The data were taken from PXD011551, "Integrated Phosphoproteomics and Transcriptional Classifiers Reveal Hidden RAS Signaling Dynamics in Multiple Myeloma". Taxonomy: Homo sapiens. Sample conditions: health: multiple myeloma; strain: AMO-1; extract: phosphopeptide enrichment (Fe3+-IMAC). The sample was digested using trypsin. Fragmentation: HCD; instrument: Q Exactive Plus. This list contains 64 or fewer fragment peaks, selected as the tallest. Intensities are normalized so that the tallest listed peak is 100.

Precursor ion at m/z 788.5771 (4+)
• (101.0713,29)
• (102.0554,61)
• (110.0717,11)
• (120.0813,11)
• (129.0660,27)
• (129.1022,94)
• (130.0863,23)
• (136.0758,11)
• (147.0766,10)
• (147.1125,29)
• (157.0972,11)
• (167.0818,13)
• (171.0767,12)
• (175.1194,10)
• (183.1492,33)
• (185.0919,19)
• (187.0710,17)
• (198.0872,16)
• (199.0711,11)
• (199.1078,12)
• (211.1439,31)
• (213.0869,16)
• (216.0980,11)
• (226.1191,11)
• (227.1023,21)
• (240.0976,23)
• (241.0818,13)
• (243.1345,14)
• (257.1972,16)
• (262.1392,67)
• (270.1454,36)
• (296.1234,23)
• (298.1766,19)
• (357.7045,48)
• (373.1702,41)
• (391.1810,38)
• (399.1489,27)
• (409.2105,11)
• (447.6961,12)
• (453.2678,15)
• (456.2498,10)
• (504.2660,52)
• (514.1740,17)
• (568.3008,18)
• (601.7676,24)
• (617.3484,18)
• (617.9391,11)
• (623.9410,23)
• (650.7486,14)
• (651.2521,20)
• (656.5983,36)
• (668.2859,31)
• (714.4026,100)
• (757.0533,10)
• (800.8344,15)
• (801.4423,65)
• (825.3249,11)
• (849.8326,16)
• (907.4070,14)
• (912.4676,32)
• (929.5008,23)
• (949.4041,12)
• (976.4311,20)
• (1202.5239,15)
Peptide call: KKGFNGC[Carbamidomethyl]DS[Phospho]PEPDGEDS[Phospho]LEQSPLLEDK (0.99)
Chemical formula: C125H197N33O56P2S; Precursor error: +0.5 ppm; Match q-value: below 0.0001; Source protein: Myocyte-specific enhancer factor 2D (MEF2D, Q14814)
Annotation:
101.0713	Q immonium
102.0554	E immonium
120.0813	F immonium
129.1022	b2++
130.0863	y1-NH3+
147.1125	y1+
157.0972	internal-SP-CO
167.0818	internal-SP-H2O
183.1492	internal-PL-CO
185.0919	internal-SP
187.0710	internal-GE
198.0872	internal-QS-H2O
199.1078	internal-PE-CO
211.1439	internal-PL
213.0869	internal-PD
216.0980	internal-QS
227.1023	internal-PE
243.1345	internal-LE
257.1972	b2+
262.1392	y2+
298.1766	internal-SPL
357.7045	y6++
373.1702	y3-H2O+
391.1810	y3+
399.1489	internal-EPDG
453.2678	internal-PLLE
456.2498	y8-H2O++
504.2660	y4+
514.1740	internal-PDGED
568.3008	internal-PLLED
601.7676	b11-H3PO4++
617.3484	y5+
650.7486	b11++
651.2521	b11++ 13C
714.4026	y6+
800.8344	b15-H3PO4++
849.8326	b15++
907.4070	b8+
912.4676	y8-NH3+
929.5008	y8+
976.4311	b9-H3PO4+
1202.5239	b11-H3PO4+